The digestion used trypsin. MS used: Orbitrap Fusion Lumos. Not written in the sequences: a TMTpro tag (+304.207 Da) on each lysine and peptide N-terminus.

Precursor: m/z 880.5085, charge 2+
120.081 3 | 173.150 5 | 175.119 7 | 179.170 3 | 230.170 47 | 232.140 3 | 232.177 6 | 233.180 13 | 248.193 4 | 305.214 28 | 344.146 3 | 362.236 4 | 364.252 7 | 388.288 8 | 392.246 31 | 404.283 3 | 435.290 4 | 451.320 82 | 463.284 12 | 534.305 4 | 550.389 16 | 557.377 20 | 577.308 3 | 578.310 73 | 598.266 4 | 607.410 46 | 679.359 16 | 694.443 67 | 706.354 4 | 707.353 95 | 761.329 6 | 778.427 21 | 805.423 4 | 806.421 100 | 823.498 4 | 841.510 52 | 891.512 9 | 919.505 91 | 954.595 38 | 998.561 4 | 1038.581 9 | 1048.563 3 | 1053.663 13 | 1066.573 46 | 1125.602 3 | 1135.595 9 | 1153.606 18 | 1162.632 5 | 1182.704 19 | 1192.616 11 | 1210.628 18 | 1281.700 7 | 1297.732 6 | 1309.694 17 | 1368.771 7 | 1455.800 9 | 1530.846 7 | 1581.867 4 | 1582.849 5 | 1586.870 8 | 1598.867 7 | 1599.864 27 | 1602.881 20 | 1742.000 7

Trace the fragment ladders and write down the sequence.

The precursor is at m/z 880.5085, its charge is 2+, and its neutral mass is 1759.002 Da.

y ladder (C-terminus first), start = water + proton (19.018):
y1 451.320: +432.302 = K(+304.21)
y2 550.389: +99.069 = V
y3 607.410: +57.021 = G
y4 694.443: +87.033 = S
y5 841.510: +147.067 = F
y6 954.595: +113.085 = L/I
y7 1053.663: +99.068 = V
y8 1182.704: +129.041 = E
y9 1297.732: +115.028 = D
y10 1368.771: +71.039 = A
The last y ion falls 391.24 short of MH+, which corresponds to S with the terminal +304.21

b series, reading in from the N-terminus, initial value a proton (1.007):
b1 392.246: +391.239 = S with the terminal +304.21
b2 463.284: +71.038 = A
b3 578.310: +115.026 = D
b4 707.353: +129.043 = E
b5 806.421: +99.068 = V
b6 919.505: +113.084 = L/I
b7 1066.573: +147.068 = F
b8 1153.606: +87.033 = S
b9 1210.628: +57.022 = G
b10 1309.694: +99.066 = V
Delta (MH+ - H2O - last b): 432.31 = K(+304.21)

The sequence assigned to this spectrum is SADEVLFSGVK, and its computed mass is 1759.001 Da. Caveat: nothing in these steps tells L from I.

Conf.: confident
Marked peaks:
120.081,F immonium
305.214,tag ion
344.146,internal DEV
364.252,a1+
392.246,b1+
435.290,a2+
451.320,y1+
463.284,b2+
550.389,y2+
578.310,b3+
607.410,y3+
679.359,a4+
694.443,y4+
707.353,b4+
778.427,a5+
806.421,b5+
823.498,y5-H2O+
841.510,y5+
891.512,a6+
919.505,b6+
954.595,y6+
1038.581,a7+
1048.563,b7-H2O+
1053.663,y7+
1066.573,b7+
1135.595,b8-H2O+
1153.606,b8+
1182.704,y8+
1192.616,b9-H2O+
1210.628,b9+
1281.700,a10+
1297.732,y9+
1309.694,b10+
1368.771,y10+